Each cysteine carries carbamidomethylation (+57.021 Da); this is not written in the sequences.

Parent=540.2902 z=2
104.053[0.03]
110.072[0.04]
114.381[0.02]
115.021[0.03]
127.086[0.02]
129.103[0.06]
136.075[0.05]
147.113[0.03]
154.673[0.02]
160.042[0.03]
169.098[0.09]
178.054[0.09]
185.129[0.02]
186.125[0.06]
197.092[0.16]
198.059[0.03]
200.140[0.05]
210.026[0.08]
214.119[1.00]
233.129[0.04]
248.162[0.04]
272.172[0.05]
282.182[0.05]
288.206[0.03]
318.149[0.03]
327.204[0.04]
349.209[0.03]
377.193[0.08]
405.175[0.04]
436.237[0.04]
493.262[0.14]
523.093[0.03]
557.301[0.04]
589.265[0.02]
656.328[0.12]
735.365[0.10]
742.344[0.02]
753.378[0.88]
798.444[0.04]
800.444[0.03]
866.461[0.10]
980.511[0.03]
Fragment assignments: [(147.113, "y1 +K"), (248.162, "y2 +T"), (349.209, "y3 +T"), (436.237, "y4 +S"), (493.262, "y5 +G"), (656.328, "y6 +Y"), (753.378, "y7 +P"), (377.193, "y7^2"), (866.461, "y8 +I"), (980.511, "y9 +N"), (214.119, "b2 +VN"), (327.204, "b3 +I"), (129.103, "y1-18"), (735.365, "y7-18"), (197.092, "b2-17"), (186.125, "a2"), (405.175, "int PYGS"), (136.075, "imm Y")]
Peptide call: VNIPYGSTTK (0.99)
PTMs: none
Calculated mass: 1078.5659 Da
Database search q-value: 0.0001
Neutral mass: 1078.566 Da

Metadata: Proteins were digested with trypsin. Recorded with HCD fragmentation (instrument: Q Exactive).